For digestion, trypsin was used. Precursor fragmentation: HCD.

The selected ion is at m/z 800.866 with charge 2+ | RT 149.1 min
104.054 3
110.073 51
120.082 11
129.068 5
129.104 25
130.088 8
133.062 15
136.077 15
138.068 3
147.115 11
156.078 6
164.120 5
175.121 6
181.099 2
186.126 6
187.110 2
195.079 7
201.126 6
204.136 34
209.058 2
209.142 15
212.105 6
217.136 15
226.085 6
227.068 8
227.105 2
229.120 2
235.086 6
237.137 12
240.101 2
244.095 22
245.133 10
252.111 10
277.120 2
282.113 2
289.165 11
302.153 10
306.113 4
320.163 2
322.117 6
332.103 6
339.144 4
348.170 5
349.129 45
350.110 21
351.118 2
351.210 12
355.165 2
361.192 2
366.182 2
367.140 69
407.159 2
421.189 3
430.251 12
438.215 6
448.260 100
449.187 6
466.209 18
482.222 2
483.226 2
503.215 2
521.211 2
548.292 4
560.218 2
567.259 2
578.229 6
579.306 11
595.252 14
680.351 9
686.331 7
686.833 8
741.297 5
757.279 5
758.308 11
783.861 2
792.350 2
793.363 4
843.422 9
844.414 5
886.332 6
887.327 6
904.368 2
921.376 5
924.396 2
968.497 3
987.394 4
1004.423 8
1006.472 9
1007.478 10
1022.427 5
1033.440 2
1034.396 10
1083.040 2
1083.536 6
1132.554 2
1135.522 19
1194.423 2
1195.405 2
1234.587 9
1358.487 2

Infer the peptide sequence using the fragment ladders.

The precursor at m/z 800.866 with charge 2+ has a neutral mass of 1599.717 Da.

y series, C-terminal end first, starting from the mass of water plus a proton (19.018):
y1 147.115: +128.097 = K
y2 204.136: +57.021 = G
y3 351.210: +147.074 = F
y4 448.260: +97.050 = P
y5 579.306: +131.046 = M
y6 680.351: +101.045 = T
y7 843.422: +163.071 = Y
y8 1006.472: +163.050 = Y
y9 1135.522: +129.050 = E
y10 1234.587: +99.065 = V
Delta mass, final y ion to intact peptide (MH+): 366.14 = unidentified residues

Stepping through the b ions from the N-terminus, beginning from a proton (1.007):
b? 367.140: +366.133 = unidentified residues
b? 466.209: +99.069 = V
b? 595.252: +129.043 = E
b? 758.308: +163.056 = Y
b? 921.376: +163.068 = Y
b? 1022.427: +101.051 = T

Together the steps give <gap 366.133>VEYYTMPFGK, with each open stretch written as its mass.

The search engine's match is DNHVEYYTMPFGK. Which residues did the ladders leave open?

366.133: DNH, 366.129 by calculation
Peptide mass: 1599.703 Da (calculated).

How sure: 99%
Marked peaks:
104.054,immonium M
110.073,immonium H
120.082,immonium F
129.104,y1-H2O
130.088,y1-NH3
136.077,immonium Y
147.115,y1
186.126,y2-H2O
187.110,y2-NH3
201.126,int. VE-CO
204.136,y2
209.142,int. HV-CO
217.136,int. PF-CO
229.120,int. VE
237.137,int. HV
245.133,int. PF
252.111,int. NH
302.153,int. PFG
339.144,a3
348.170,int. HVE-H2O
349.129,b3-H2O
350.110,b3-NH3
351.210,y3
366.182,int. HVE
367.140,b3
430.251,y4-H2O
438.215,a4
448.260,y4
449.187,b4-NH3
466.209,b4
503.215,b8-NH3++
567.259,a5
578.229,b5-NH3
579.306,y5
595.252,b5
680.351,y6
686.331,y11++
686.833,y11++ M+1
741.297,b6-NH3
758.308,b6
792.350,p-NH3++
843.422,y7
904.368,b7-NH3
921.376,b7
1004.423,b8-H2O
1006.472,y8
1007.478,y8 M+1
1022.427,b8
1135.522,y9
1234.587,y10